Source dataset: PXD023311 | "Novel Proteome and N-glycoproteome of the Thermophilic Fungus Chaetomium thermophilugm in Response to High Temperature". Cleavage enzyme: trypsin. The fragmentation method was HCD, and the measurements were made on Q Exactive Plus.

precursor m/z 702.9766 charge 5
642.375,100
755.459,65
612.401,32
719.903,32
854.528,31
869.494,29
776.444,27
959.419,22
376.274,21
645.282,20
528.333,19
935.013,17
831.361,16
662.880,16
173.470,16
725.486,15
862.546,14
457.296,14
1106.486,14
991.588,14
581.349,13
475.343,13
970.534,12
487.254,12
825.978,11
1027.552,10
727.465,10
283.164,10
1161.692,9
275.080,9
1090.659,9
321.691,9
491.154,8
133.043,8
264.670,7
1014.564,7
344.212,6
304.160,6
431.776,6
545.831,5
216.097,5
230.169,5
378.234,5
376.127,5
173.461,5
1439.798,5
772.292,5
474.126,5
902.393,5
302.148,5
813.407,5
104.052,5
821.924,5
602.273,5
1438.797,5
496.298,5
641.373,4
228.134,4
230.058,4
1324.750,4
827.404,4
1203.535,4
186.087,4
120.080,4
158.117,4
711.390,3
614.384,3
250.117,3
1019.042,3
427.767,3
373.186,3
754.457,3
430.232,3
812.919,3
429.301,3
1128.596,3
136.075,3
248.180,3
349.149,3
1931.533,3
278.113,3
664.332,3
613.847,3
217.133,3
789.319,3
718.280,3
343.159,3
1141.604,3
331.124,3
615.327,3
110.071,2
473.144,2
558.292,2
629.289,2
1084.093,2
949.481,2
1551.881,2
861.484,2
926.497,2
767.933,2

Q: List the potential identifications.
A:
1. [TMT6plex]-NIANLVC[Carbamidomethyl]NTDLNAMSVINYAVEHLHVK[TMT6plex]	0.99

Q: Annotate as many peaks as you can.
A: 376.27: y1, 475.34: y2, 612.40: y3, 725.49: y4, 862.55: y5, 431.78: y5++, 991.59: y6, 496.30: y6++, 1090.66: y7, 545.83: y7++, 1161.69: y8, 581.35: y8++, 1324.75: y9, 662.88: y9++, 1438.80: y10, 719.90: y10++, 1551.88: y11, 776.44: y11++, 825.98: y12++, 869.49: y13++, 935.01: y14++, 970.53: y15++, 1027.55: y16++, 1084.09: y17++, 1141.60: y18++, 344.21: b1, 457.30: b2, 528.33: b3, 642.38: b4, 755.46: b5, 854.53: b6, 1014.56: b7, 1128.60: b8, 711.39: y10-NH3++, 767.93: y11-NH3++, 926.50: y14-NH3++, 1019.04: y16-NH3++, 429.30: a2, 614.38: a4, 727.47: a5, 186.09: internal AN, 216.10: internal NT, 228.13: internal NL, 250.12: internal NY-CO, 275.08: internal C[Carbamidomethyl]N, 278.11: internal NY, 331.12: internal NTD, 343.16: internal DLN, 349.15: internal NYA, 376.13: internal C[Carbamidomethyl]NT, 491.15: internal C[Carbamidomethyl]NTD, 104.05: imm(M), 110.07: imm(H), 133.04: imm(C(cam)), 136.08: imm(Y), 230.17: whole tag, 1439.80: y10 isotope

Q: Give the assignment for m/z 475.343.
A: m/z 475.343, ion y2, the last 2 residues (VK), charge 1+.